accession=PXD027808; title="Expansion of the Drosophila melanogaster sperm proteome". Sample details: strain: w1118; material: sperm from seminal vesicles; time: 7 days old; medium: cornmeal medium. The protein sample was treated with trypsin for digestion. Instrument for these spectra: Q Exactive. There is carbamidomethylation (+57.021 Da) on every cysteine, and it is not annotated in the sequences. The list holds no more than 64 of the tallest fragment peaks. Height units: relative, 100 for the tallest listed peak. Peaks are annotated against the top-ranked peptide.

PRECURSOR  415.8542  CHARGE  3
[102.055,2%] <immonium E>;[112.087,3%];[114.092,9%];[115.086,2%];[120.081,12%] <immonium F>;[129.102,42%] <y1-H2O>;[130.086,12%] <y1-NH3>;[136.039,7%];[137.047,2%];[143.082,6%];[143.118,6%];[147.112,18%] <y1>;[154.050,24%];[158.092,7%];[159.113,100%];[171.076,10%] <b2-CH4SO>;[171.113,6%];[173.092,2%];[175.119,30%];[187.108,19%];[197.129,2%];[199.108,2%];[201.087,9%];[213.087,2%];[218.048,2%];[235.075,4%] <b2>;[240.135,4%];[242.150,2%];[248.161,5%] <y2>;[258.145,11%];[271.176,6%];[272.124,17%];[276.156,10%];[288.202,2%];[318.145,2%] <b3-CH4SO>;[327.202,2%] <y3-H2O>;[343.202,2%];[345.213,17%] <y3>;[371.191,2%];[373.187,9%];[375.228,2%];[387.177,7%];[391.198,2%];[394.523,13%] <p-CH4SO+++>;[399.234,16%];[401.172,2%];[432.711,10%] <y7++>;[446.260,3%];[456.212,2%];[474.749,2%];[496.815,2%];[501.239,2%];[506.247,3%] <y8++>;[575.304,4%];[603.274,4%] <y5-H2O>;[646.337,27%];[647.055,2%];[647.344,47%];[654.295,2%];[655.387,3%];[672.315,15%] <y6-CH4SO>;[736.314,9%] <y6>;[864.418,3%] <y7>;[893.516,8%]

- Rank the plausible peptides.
  1. SM(+15.99)FKDEM(+15.99)PTK	99%
Probable second peptide in the scan: SVAEAVEK, charge 2, m/z 416.72; its peaks: b2 187.108, b3 258.145, y2 276.156, y4 446.260, y5 575.304, y6 646.337